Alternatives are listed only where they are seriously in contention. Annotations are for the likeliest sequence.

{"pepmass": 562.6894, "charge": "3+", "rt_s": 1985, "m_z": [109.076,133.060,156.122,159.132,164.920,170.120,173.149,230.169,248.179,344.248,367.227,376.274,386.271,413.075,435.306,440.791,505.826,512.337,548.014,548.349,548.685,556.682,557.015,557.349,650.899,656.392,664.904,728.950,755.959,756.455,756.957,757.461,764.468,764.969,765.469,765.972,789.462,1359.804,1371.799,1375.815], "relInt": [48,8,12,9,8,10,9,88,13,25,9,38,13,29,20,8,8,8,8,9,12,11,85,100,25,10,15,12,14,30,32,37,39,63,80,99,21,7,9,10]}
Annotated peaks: 376.274 -> y1+ +K[TMT6plex], 789.462 -> y5+, 650.899 -> y8++ +GPK[TMT6plex], 386.271 -> b1+ +[TMT6plex]-R, 440.791 -> b4-NH3++, 556.682 -> precursor-H2O+++, 557.015 -> precursor-NH3+++, 230.169 -> intact tag, 557.349 -> precursor-NH3+++ iso1
Top hit: [TMT6plex]-RGPK[TMT6plex]PSTQK[TMT6plex] (highly likely, 90%)
Modified residues: a TMT 6/10/11-plex tag on the N-terminus, a TMT 6/10/11-plex tag on K4 and a TMT 6/10/11-plex tag on K9
Share of listed intensity explained: 36%
Bonds covered: 3 of 8
From protein: SWI/SNF-related matrix-associated actin-dependent regulator of chromatin subfamily A member 5 (Smarca5, Q91ZW3)
Position in protein: 1025-1033
Species: Mus musculus

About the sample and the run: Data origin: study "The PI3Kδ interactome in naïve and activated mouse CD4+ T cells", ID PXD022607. Sample from Mus musculus. Conditions of this sample: material: CD4+ T cell blasts; extract: streptavidin affinity purification; mixed: p110δ-AviTag vs control pull-down, unstimulated vs TCR-stimulated. The protease here was trypsin. Tandem mass spectra were obtained on Q Exactive Plus by means of HCD fragmentation.